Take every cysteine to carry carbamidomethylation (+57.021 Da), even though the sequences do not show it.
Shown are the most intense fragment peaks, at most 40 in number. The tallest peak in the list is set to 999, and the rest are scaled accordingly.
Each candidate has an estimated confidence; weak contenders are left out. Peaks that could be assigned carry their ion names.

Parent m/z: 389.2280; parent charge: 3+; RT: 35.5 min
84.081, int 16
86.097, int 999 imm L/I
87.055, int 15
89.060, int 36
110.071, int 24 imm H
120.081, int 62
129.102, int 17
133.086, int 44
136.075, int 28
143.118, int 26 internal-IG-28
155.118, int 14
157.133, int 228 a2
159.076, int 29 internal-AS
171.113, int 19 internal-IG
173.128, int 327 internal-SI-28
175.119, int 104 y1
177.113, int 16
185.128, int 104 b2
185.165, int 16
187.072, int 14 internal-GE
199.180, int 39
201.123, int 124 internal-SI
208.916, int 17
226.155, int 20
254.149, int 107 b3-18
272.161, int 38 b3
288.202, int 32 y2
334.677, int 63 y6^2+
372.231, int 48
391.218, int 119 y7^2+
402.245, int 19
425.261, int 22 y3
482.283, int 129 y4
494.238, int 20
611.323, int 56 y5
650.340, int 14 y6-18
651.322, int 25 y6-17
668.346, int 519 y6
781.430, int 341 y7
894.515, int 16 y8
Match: LASIIGEGHLR, probability 99%
PTMs: none; Molecular formula: C51H88N16O15; Matched intensity: 89%; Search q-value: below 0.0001; Protein match: Enoyl-CoA hydratase (RAM_25440, A0A9R0NZK1); Protein's organism: Amycolatopsis mediterranei; Residues whose order the peaks leave open: L1-A2

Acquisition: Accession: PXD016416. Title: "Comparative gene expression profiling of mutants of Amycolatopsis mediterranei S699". Origin (species): Amycolatopsis mediterranei S699. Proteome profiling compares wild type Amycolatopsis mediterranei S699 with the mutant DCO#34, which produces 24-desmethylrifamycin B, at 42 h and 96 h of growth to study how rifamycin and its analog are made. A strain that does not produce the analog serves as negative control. Sample details: material: cells. Proteins were subjected to digestion with trypsin. Acquisition instrument: Q Exactive.